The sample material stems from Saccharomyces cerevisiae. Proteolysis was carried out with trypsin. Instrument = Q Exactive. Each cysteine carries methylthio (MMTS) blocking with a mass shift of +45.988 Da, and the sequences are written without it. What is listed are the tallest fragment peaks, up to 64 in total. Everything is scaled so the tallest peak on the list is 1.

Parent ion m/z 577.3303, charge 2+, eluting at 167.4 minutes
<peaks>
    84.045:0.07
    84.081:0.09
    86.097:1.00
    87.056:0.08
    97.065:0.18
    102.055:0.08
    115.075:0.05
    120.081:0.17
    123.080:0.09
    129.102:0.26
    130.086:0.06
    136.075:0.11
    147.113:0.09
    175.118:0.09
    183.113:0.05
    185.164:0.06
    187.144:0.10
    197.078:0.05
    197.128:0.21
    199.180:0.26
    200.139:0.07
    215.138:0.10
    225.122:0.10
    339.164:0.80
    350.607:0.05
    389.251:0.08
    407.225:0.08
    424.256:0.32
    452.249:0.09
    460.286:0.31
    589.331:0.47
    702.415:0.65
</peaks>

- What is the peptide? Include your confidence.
  [Gln->pyro-Glu]-QLNILEALTR 0.99

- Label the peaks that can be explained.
  84.045: a1
86.097: imm. L/I
87.056: imm. N
102.055: imm. E
175.118: y1
187.144: LT-CO internal
197.128: a2
215.138: LT internal
225.122: b2
339.164: b3
389.251: y3
424.256: a4
452.249: b4
460.286: y4
589.331: y5
702.415: y6